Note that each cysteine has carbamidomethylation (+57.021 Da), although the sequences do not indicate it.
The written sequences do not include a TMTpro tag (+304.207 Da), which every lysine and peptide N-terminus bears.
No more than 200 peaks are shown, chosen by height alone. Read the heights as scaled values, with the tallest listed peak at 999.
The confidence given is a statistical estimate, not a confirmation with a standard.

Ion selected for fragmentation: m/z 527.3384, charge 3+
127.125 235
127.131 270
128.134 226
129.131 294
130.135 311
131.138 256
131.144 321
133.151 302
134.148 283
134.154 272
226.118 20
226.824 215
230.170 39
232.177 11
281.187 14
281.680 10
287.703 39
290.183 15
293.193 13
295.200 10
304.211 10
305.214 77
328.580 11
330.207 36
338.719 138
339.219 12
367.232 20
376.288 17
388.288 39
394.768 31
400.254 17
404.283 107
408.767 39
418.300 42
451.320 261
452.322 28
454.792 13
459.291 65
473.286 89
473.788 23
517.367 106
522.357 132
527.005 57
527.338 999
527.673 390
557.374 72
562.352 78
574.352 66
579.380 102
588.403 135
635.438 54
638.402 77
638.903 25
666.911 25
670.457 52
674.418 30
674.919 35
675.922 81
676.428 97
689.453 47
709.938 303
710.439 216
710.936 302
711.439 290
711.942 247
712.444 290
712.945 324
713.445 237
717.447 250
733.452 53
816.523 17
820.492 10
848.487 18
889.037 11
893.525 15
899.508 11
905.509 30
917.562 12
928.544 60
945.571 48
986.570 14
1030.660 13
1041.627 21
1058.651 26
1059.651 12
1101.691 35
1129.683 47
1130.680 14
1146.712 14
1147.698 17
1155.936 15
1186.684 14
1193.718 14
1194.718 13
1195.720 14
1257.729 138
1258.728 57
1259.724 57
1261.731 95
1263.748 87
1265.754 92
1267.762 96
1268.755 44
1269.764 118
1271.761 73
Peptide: LRIEELAK
Posterior probability: 99%
Other contenders: none found
Modified residues: only the fixed ones; Formula: C59[13C]14H128N14[15N]4O19; Theoretical neutral mass: 1578.9954 Da; Mass error: -1.3 ppm; Cleavages seen: 7 of 7; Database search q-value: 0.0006; Species: Bdellovibrio bacteriovorus; Observed mass: 1578.993 Da
Interpreted peaks:
| m/z | ion |
|---|---|
| 127.13 | tag reporter |
| 127.13 | tag reporter |
| 128.13 | tag reporter |
| 129.13 | tag reporter |
| 130.14 | tag reporter |
| 131.14 | tag reporter |
| 131.14 | tag reporter |
| 133.15 | tag reporter |
| 134.15 | tag reporter |
| 134.15 | tag reporter |
| 287.70 | b2 2+ |
| 305.21 | intact tag |
| 400.25 | b4-NH3 2+ |
| 408.77 | b4 2+ |
| 418.30 | b1 |
| 451.32 | y1 |
| 452.32 | y1 isotope |
| 473.29 | b5 2+ |
| 473.79 | b5 2+ isotope |
| 522.36 | y2 |
| 527.34 | precursor 3+ |
| 527.67 | precursor 3+ isotope |
| 557.37 | b2-NH3 |
| 635.44 | y3 |
| 670.46 | b3-NH3 |
| 816.52 | b4 |
| 893.53 | y5 |
| 928.54 | b5-NH3 |
| 945.57 | b5 |
| 1030.66 | a6 |
| 1041.63 | b6-NH3 |
| 1058.65 | b6 |
| 1059.65 | b6 isotope |
| 1101.69 | a7 |
| 1129.68 | b7 |
| 1130.68 | b7 isotope |
Probable co-eluting peptide: VLAEMGPQK, 3+, precursor 527.65. Ions: b2 517.37, y2 579.38, b3 588.40, y3 676.43, b4 717.45, y4 733.45, b5 848.49, b6 905.51

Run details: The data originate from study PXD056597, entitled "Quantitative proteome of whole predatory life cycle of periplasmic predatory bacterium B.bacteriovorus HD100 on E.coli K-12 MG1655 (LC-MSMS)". Taxon: Bdellovibrio bacteriovorus HD100. Sample conditions: strain: HD100 and K-12 MG1655; material: cell pellet; genotype: wild type; medium: Ca/HEPES buffer. Protease: trypsin. The mass spectrometer was Orbitrap Fusion Lumos.